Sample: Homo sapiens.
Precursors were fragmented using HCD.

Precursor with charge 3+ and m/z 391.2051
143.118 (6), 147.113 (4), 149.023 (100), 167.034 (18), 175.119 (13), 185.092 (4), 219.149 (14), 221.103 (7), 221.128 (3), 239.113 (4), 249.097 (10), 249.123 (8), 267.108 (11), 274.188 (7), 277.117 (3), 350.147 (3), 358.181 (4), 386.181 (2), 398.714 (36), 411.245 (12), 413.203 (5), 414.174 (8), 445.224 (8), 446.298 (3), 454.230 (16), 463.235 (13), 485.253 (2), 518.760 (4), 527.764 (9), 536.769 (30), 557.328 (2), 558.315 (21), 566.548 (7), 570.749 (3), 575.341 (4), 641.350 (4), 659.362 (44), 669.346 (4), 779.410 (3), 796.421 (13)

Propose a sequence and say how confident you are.
VFEHTFHVR - 99%

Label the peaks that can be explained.
175.119  y1
219.149  a2
221.103  int(HT-H2O)
221.128  int(TF-CO)
239.113  int(HT)
249.097  int(EH-H2O)
249.123  int(TF)
267.108  int(EH)
274.188  y2
277.117  int(FE)
358.181  y8³⁺
386.181  int(HTF)
398.714  y6²⁺
411.245  y3
414.174  int(FEH)
454.230  y7-H2O²⁺
463.235  y7²⁺
485.253  int(TFHV)
527.764  y8-H2O²⁺
536.769  y8²⁺
558.315  y4
641.350  y5-H2O
659.362  y5
796.421  y6